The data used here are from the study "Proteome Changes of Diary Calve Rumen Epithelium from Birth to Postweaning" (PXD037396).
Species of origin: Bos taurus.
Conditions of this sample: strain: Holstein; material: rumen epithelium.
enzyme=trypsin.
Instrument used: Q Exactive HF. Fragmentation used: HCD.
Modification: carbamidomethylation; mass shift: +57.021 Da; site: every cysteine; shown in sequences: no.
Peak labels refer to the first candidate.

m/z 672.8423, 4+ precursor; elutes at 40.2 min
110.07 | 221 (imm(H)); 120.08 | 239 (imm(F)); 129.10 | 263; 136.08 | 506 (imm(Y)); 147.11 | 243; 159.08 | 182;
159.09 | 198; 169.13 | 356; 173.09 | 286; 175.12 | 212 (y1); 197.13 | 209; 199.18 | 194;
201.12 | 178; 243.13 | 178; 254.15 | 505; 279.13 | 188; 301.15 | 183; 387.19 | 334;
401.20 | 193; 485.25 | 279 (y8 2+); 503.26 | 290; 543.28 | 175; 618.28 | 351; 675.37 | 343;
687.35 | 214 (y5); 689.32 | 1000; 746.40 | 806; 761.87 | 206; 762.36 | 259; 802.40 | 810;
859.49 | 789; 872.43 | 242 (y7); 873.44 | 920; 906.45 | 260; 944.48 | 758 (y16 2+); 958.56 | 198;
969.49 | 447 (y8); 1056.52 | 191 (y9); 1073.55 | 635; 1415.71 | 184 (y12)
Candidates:
  QQNGIFIQTDKPVYSPGQEVHFR 0.90
PTMs: none; Formula: C121H182N34O36; Precursor error: -2.0 ppm; Share of listed intensity explained: 25%; Bond coverage: 7 of 22; Protein match: Alpha-2-macroglobulin like 1 (A2ML1, F1MB32); Location: 120-142; Species: Bos taurus